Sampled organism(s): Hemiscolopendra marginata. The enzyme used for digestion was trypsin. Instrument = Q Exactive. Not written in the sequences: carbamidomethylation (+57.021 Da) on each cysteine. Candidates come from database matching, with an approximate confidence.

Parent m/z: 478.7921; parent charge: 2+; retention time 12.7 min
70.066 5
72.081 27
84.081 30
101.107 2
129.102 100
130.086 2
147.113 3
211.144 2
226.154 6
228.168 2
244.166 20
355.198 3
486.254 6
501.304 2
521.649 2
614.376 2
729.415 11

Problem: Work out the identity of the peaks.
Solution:
Imm-P	70.07
Imm-V	72.08
Imm-K-17	84.08
Imm-K	101.11
y1-18	129.10
y1-17	130.09
y1	147.11
b2-17	211.14
y2-18	226.15
b2	228.17
y2	244.17
y3-18	355.20
int(DLKE)	486.25
y4	501.30
y6	729.42

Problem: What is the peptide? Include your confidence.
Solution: VKDLKEPK, 99%

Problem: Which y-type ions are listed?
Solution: y1, y2, y4 and y6.

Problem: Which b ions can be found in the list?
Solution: b2.

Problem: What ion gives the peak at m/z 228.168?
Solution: Peak at m/z 228.168, assigned b2: the first 2 residues (VK), charge 1+.